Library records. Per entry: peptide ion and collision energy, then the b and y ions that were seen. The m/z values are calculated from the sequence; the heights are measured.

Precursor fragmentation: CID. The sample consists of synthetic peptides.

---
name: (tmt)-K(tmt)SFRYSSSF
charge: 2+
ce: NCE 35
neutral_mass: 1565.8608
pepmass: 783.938
mz: [489.32,570.85,587.43,590.25,614.37,657.88,674.46,701.40,746.35,821.53,893.42,977.63,980.45]
intensity: [0.44,0.15,0.30,0.07,0.22,0.26,0.11,1.00,0.11,0.07,0.11,0.04,0.33]
label: ["b4++","b5++","b1","y5","b6++","b7++","b2","b8++","y6","b3","y7","b4","y8"]

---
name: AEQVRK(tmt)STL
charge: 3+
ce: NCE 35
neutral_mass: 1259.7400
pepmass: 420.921
mz: [201.09,233.15,292.66,320.18,329.15,417.27,466.81,471.29,514.81,530.84,565.33,595.36,677.44]
intensity: [0.11,0.02,0.03,0.01,0.05,0.02,0.19,0.03,0.06,1.00,0.18,0.08,0.02]
label: ["b2","y2","b5++","y3","b3","y5++","y6++","b6++","b7++","y7++","b8++","y8++","y4"]

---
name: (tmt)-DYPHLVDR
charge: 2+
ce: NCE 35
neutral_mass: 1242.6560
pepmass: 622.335
mz: [175.12,251.65,290.15,320.18,345.20,368.71,371.69,389.21,428.23,450.24,477.77,502.30,508.26,535.28,605.31,639.36,736.41,742.37,855.46,899.47,954.52,1069.55]
intensity: [0.05,0.01,0.04,0.01,0.70,0.02,0.62,0.05,0.34,0.20,0.14,0.07,0.45,0.36,0.18,0.09,0.55,0.24,0.23,0.81,0.10,1.00]
label: ["y1","y4++","y2","y5++","b1","y6++","b4++","y3","b5++","y7++","b6++","y4","b2","b7++","b3","y5","y6","b4","b5","y7","b6","b7"]

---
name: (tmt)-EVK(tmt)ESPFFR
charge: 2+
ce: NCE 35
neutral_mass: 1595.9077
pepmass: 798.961
mz: [322.19,359.21,458.28,469.26,472.79,516.31,564.84,566.31,570.32,619.86,638.37,653.34,711.91,782.38,815.54,944.58,1031.61,1139.64,1238.71,1275.73,1422.80]
intensity: [0.05,0.26,0.12,0.02,0.08,0.12,0.03,0.20,0.06,0.43,0.38,1.00,0.35,0.41,0.26,0.79,0.20,0.20,0.18,0.09,0.40]
label: ["y2","b1","b2","y3","b4++","b5++","b6++","y4","y7++","y8++","b7++","y5","b8++","y6","b3","b4","b5","y7","y8","b7","b8"]

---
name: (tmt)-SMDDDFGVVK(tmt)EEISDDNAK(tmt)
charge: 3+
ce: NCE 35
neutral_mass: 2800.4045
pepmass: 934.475
mz: [317.20,376.28,439.72,447.31,448.24,496.27,560.79,561.36,563.27,625.31,676.38,678.30,776.91,791.41,793.32,803.94,841.43,853.47,878.44,903.01,905.95,940.39,962.49,991.53,997.41,1005.05,1006.01,1062.56,1063.52,1096.48,1120.57,1121.04,1178.06,1195.55,1213.58,1243.11,1249.61,1552.81,1606.87,1681.85,1705.94,1923.98]
intensity: [0.10,0.40,0.02,0.19,0.13,0.02,0.17,0.86,0.51,0.05,0.57,0.65,0.41,0.28,1.00,0.21,0.68,0.61,0.63,0.76,0.83,0.10,0.48,0.33,0.30,0.92,0.86,0.43,0.94,0.30,0.90,0.76,0.32,0.20,0.27,0.13,0.27,0.03,0.07,0.02,0.03,0.01]
label: ["b1","y1","y6++","y2","b2","y7++","y8++","y3","b3","y9++","y4","b4","b10++","y5","b5","y10++","b11++","y11++","y6","y12++","b12++","b6","b13++","y7","b7","y14++","b14++","y15++","b15++","b8","y8","b16++","b17++","b9","b18++","y18++","y9","b10","y10","b11","y11","b13"]

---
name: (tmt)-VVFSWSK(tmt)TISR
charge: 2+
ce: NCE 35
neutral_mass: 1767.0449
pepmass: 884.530
mz: [262.15,329.24,375.24,428.31,476.28,553.83,575.38,597.35,646.89,662.41,670.88,697.42,720.41,753.96,797.47,833.54,848.49,920.57,935.52,1106.65,1193.68,1292.78,1340.75,1393.82,1439.82,1506.91,1593.94]
intensity: [0.02,0.45,0.06,0.41,0.16,0.06,0.31,0.04,0.08,0.29,0.04,0.18,0.39,0.22,0.33,0.78,0.69,0.22,0.06,0.27,0.45,0.12,0.65,0.06,1.00,0.08,0.35]
label: ["y2","b1","y3","b2","y4","y7++","b3","y8++","b7++","b4","y9++","b8++","y10++","b9++","b10++","y5","b5","y6","b6","y7","y8","b7","y9","b8","y10","b9","b10"]

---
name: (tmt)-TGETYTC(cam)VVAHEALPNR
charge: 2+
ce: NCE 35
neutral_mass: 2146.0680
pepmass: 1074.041
mz: [331.22,386.21,388.24,499.30,517.28,553.31,570.34,618.33,633.32,683.85,699.38,724.86,781.39,789.38,815.90,824.90,836.44,880.43,881.44,882.44,907.47,908.94,929.96,986.99,1006.54,1042.47,1105.61,1141.54,1240.61,1265.64,1311.65,1366.69,1448.70,1529.75,1577.75,1630.80,1648.78,1759.84,1761.87,1816.86,1972.96]
intensity: [0.03,0.37,0.08,0.12,0.32,0.05,0.49,0.24,0.02,0.03,0.25,0.07,0.22,0.31,0.14,0.58,0.58,0.03,0.23,0.18,0.78,0.28,0.03,0.10,0.55,1.00,0.27,0.39,0.73,0.38,0.59,0.51,0.21,0.24,0.28,0.48,0.17,0.06,0.41,0.23,0.14]
label: ["b1","y3","b2","y4","b3","y10++","y5","b4","y11++","y12++","y6","b11++","b5","b12++","y14++","b13++","y7","y15++","b14++","b6","y8","y16++","b15++","b16++","y9","b7","y10","b8","b9","y11","b10","y12","b11","y13","b12","y14","b13","y15","b14","y16","b16"]